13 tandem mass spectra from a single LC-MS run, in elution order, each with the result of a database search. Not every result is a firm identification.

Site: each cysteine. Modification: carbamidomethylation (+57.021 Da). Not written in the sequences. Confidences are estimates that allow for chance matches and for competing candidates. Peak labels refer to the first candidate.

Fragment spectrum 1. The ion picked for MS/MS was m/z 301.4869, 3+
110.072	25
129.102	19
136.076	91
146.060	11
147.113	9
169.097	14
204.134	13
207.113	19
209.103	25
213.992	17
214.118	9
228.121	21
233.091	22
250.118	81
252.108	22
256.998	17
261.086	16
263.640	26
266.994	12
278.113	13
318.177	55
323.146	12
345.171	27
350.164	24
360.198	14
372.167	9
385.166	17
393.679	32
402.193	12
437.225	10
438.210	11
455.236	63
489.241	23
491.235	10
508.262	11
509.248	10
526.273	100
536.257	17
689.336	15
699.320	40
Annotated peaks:
y1 147.113
y2 204.134
y3 318.177
y4 455.236
y4^2 228.121
y5 526.273
y5^2 263.640
y6 689.336
y6^2 345.171
y7^2 402.193
b2 214.118
b6 699.320
b6^2 350.164
y1-18 129.102
y4-18 437.225
y4-17 438.210
y5-17 509.248
y7-17^2 393.679
internal AH 209.103
internal NY-28 250.118
internal HN 252.108
internal NY 278.113
internal AHN 323.146
internal YAH 372.167
immonium H 110.072
immonium Y 136.076
Potential peptides:
  VNYAHNGK [confident]
Bond coverage: 7 of 7; Order not fixed by the main ion series: none

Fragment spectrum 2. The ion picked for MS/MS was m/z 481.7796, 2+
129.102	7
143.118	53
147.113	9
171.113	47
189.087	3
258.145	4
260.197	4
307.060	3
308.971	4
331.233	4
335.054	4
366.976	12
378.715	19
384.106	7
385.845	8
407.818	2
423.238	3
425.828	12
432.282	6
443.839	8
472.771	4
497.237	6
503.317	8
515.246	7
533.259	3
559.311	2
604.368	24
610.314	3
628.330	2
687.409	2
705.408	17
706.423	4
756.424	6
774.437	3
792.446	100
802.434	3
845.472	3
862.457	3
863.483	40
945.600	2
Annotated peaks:
y1 147.113
y2 260.197
y3 331.233
y4 432.282
y5 503.317
y6 604.368
y7 705.408
y8 792.446
y9 863.483
b2 171.113
b3 258.145
y1-18 129.102
y7-18 687.409
y8-18 774.437
y9-18 845.472
y9-18^2 423.238
a2 143.118
precursor-18^2 472.771
internal ST 189.087
Potential peptides:
  VASTTATALK [confident]
Bond coverage: 9 of 9; Order not fixed by the main ion series: none

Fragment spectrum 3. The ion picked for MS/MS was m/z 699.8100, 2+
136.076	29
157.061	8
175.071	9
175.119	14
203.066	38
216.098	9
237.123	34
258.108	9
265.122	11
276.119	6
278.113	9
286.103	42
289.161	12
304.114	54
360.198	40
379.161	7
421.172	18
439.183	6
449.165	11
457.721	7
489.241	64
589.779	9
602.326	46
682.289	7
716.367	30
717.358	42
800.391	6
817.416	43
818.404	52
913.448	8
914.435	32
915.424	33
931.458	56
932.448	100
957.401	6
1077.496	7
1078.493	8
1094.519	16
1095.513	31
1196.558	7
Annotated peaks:
y1 175.119
y2 289.161
y3 360.198
y4 489.241
y5 602.326
y6 716.367
y7 817.416
y8 932.448
y9 1095.513
y10 1196.558
b2 203.066
b3 304.114
y7-17 800.391
y8-18 914.435
y8-17 915.424
y8-18^2 457.721
y9-18 1077.496
y10-18^2 589.779
b3-18 286.103
b4-18 449.165
a2 175.071
a3 276.119
internal TN 216.098
immonium Y 136.076
y9-18 13C 1078.493
Potential peptides:
  SDTYN[Deamidated]TNIEANR [leaning]
  SDTYNTN[Deamidated]IEANR [doubtful]
The peaks do not settle the modification site.

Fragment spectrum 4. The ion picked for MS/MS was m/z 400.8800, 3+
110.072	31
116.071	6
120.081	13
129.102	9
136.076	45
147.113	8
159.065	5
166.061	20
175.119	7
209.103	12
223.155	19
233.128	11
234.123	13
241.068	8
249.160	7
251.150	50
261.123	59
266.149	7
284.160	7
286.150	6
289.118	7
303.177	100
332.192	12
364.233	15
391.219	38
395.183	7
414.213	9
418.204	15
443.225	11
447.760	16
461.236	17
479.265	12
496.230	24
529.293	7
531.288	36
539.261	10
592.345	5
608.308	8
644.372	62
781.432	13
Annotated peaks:
y1 175.119
y2 303.177
y3 418.204
y4 531.288
y4^2 266.149
y5 644.372
y6 781.432
y6^2 391.219
y7^2 447.760
y8^2 529.293
y2-17 286.150
b2-18 289.118
b4-18 539.261
a1 116.071
internal IH-28 223.155
internal IH 251.150
internal IHI 364.233
internal YIH 414.213
immonium H 110.072
immonium Y 136.076
Potential peptides:
  [Acetyl]-TYIHIIDQR [fairly confident]
Bond coverage: 8 of 8; Order not fixed by the main ion series: none

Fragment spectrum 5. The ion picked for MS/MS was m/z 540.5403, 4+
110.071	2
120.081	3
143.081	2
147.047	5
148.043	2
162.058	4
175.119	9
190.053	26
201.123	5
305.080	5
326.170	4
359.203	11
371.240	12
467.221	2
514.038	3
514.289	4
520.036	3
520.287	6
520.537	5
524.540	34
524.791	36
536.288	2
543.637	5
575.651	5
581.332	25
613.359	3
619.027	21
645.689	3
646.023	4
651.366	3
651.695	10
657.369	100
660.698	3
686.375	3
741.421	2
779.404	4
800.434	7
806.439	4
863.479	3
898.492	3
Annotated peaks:
y1 175.119
y3 371.240
y6 741.421
y13^3 543.637
y14^3 581.332
y15^3 619.027
y16^3 657.369
b1 190.053
b2 305.080
y13-17^2 806.439
a1 162.058
precursor-64^4 524.540
precursor-17^4 536.288
internal EPV 326.170
immonium F 120.081
precursor-64^4 13C 524.791
Potential peptides:
  [Acetyl]-M[Oxidation]DIIFGRNRKEQLEPVR [confident]
Bond coverage: 7 of 16; Order not fixed by the main ion series: F5-E11, Q12-E14, P15-V16

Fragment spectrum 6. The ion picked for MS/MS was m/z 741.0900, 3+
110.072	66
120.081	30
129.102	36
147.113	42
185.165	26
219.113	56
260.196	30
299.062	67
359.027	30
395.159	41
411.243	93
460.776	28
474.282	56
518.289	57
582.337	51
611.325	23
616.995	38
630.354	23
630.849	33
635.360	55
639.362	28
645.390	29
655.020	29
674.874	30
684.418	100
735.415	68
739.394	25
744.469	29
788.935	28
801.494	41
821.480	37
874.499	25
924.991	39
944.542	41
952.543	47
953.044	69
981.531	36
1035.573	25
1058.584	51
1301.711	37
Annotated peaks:
y1 147.113
y2 260.196
y6 645.390
y7 744.469
y9 944.542
y10 1058.584
y12 1301.711
y16^2 874.499
b4 474.282
b6 684.418
b7 821.480
b7^2 411.243
b8^2 460.776
b9 1035.573
b9^2 518.289
b10^2 582.337
b11^2 639.362
b12^2 674.874
b13^2 739.394
b14^2 788.935
b17^2 924.991
b18^2 981.531
y1-18 129.102
b11-18^2 630.354
b11-17^2 630.849
precursor-17^3 735.415
internal FA 219.113
immonium H 110.072
immonium F 120.081
Potential peptides:
  RFAVPLHVDKNAEVGTNLIK [confident]
Bond coverage: 13 of 19; Order not fixed by the main ion series: R1-V4, P5-L6, G15-N17

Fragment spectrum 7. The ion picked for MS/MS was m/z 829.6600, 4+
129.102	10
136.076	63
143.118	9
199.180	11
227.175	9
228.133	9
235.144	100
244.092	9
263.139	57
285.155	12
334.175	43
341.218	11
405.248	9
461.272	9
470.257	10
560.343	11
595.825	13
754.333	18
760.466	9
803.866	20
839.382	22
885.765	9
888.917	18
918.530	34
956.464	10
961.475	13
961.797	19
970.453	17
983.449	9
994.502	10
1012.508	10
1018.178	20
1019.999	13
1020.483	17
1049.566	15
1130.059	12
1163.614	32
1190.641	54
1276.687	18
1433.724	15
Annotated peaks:
y4 461.272
y5 560.343
y7 760.466
y9 918.530
y10 1049.566
y11 1163.614
y12 1276.687
y21^2 1130.059
y25^3 885.765
y27^3 961.797
b2 263.139
b3 334.175
b19^2 1020.483
y1-18 129.102
a2 235.144
internal LN 228.133
immonium Y 136.076
Potential peptides:
  YVAVN[Deamidated]LATSHPHYDEAGNVLNMGTSIVEKGK [tentative]
  YVAVNLATSHPHYDEAGNVLNMGTSIVEKGK via the M+1 peak [doubtful]
Deamidation and a 13C precursor both add about 1 Da.

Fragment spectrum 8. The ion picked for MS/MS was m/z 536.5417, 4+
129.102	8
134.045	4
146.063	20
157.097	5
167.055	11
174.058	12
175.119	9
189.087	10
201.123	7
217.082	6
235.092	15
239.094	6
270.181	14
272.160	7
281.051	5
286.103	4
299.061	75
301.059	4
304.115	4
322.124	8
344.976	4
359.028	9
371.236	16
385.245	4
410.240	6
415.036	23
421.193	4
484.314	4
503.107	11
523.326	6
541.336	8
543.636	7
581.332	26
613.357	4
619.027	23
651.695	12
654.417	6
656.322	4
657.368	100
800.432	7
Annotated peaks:
y1 175.119
y3 371.236
y13^3 543.636
y14^3 581.332
y15^3 619.027
y16^3 657.368
b1 174.058
a1 146.063
Potential peptides:
  [Acetyl]-MDIIFGRNRKEQLEPVR [fairly confident]
Bond coverage: 6 of 16; Order not fixed by the main ion series: F5-E14, P15-V16

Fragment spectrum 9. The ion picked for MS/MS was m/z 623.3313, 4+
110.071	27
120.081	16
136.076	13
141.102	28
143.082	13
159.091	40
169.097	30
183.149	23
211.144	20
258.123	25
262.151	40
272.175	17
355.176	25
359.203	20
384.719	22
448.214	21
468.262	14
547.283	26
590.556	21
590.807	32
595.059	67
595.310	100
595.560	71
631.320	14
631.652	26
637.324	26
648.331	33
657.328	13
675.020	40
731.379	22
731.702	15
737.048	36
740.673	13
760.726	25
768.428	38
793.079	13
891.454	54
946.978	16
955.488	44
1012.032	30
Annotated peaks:
y2 262.151
y4 448.214
y5 547.283
y6 648.331
y17^2 891.454
y18^2 955.488
y18^3 637.324
y19^2 1012.032
y19^3 675.020
y20^3 737.048
y21^3 760.726
y22^3 793.079
y22^4 595.059
b2 211.144
b4 468.262
y18-17^2 946.978
a2 183.149
internal PA-28 141.102
internal PA 169.097
internal AW 258.123
internal PAW 355.176
immonium H 110.071
immonium W 159.091
y22^4 13C 595.310
y22^4 13C2 595.560
Potential peptides:
  IPAWLQGTLLRNGPGMHTVGESR [fairly confident]
Bond coverage: 10 of 22; Order not fixed by the main ion series: G7-H17, G20-E21, S22-R23

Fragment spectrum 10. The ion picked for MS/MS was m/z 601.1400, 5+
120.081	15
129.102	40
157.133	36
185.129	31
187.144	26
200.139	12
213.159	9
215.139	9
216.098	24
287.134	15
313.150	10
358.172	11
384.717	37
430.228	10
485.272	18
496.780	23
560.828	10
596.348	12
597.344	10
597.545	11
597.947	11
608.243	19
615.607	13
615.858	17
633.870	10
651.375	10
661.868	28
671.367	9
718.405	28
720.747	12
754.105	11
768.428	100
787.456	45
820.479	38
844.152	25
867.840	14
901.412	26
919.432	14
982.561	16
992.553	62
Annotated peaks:
y5 485.272
y11 992.553
y11^2 496.780
y12^2 560.828
y13^2 596.348
y14^2 661.868
y15^2 718.405
y21^3 720.747
y23^3 787.456
y24^3 820.479
y25^3 844.152
y26^3 867.840
b2 185.129
y1-18 129.102
b12-17^2 597.344
a2 157.133
precursor-18^5 597.545
internal AK 200.139
internal VL 213.159
Potential peptides:
  LATN[Deamidated]AAVTVLRVDQIIMAKPAGGPKPPSGK [tentative]
  LATNAAVTVLRVDQ[Deamidated]IIMAKPAGGPKPPSGK [doubtful]
  LATNAAVTVLRVDQIIMAKPAGGPKPPSGK via the M+1 peak [doubtful]

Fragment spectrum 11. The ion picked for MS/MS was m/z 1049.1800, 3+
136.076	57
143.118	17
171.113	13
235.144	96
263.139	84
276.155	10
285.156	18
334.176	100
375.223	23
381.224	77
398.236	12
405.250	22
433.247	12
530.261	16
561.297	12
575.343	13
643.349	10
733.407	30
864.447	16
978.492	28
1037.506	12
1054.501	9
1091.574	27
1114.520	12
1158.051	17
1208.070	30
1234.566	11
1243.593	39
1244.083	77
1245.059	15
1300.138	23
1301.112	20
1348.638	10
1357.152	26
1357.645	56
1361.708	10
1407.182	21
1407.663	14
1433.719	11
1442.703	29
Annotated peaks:
y2 276.155
y3 375.223
y5 575.343
y7 733.407
y8 864.447
y9 978.492
y10 1091.574
y13 1361.708
y19^2 1037.506
y22^2 1208.070
y23^2 1243.593
y24^2 1300.138
y25^2 1357.152
b2 263.139
b3 334.176
b4 433.247
y23-18^2 1234.566
y25-17^2 1348.638
b5-17 530.261
b6-17 643.349
a2 235.144
a4 405.250
internal VA-28 143.118
internal VA 171.113
internal AVN 285.156
internal AVNL 398.236
immonium Y 136.076
y25^2 13C 1357.645
Potential peptides:
  YVAVNLATSH[Oxidation]PHYDEAGNVLNMGTSIVEK [fairly confident]
  YVAVNLATSHPH[Oxidation]YDEAGNVLNMGTSIVEK [doubtful]
The peaks do not settle the modification site.
Bond coverage: 15 of 28; Order not fixed by the main ion series: Y1-V2, T8-H10, P11-A16, G17-V19, G23-T24, S25-I26, E28-K29

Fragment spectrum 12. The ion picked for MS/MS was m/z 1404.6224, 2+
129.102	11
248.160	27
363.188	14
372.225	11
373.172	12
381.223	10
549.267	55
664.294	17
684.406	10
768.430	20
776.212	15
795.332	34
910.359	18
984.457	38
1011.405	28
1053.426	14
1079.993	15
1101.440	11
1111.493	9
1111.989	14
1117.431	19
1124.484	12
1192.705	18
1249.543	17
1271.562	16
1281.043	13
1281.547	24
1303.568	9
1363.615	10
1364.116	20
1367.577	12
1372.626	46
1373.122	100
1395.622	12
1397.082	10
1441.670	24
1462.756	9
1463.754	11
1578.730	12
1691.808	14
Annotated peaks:
y2 248.160
y3 363.188
y4 549.267
y5 664.294
y6 795.332
y7 910.359
y8 1011.405
y9 1124.484
y10 1271.562
y12 1441.670
y13 1578.730
y14 1691.808
y18^2 1111.493
b4 373.172
b10 1117.431
b12 1367.577
b22^2 1281.043
y1-18 129.102
b10-64 1053.426
b12-64 1303.568
precursor-64^2 1372.626
precursor-18^2 1395.622
y18^2 13C 1111.989
b22^2 13C 1281.547
precursor-64^2 13C 1373.122
Potential peptides:
  ASVDVDM[Oxidation]HMDLHGLFITDMDWDTK [tentative]
  ASVDVDMHM[Oxidation]DLHGLFITDMDWDTK [tentative]
The peaks do not settle the modification site.

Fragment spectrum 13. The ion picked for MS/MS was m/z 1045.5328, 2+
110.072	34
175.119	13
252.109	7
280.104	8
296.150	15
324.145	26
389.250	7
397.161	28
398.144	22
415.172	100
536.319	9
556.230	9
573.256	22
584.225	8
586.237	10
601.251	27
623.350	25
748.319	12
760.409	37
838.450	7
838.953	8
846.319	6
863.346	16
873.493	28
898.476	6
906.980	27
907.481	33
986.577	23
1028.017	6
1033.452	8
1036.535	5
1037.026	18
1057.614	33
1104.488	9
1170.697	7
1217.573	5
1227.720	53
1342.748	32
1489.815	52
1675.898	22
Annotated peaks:
y1 175.119
y3 389.250
y4 536.319
y5 623.350
y6 760.409
y7 873.493
y8 986.577
y9 1057.614
y10 1170.697
y11 1227.720
y12 1342.748
y13 1489.815
y14 1675.898
y14^2 838.450
y15^2 906.980
b3 415.172
b4 601.251
b5 748.319
b6 863.346
b8 1033.452
b9 1104.488
b10 1217.573
b3-18 397.161
b3-17 398.144
b4-17 584.225
b6-17 846.319
a4 573.256
precursor-18^2 1036.535
precursor-17^2 1037.026
internal NH 252.109
internal HW-28 296.150
internal HW 324.145
internal HWFD 586.237
immonium H 110.072
y14^2 13C 838.953
y15^2 13C 907.481
Potential peptides:
  YNHWFDGLALLHSFTIR [confident]
Bond coverage: 14 of 16; Order not fixed by the main ion series: Y1-N2, T15-I16

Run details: The sample was prepared from Homo sapiens. The enzyme used for digestion was trypsin. Fragmentation = HCD.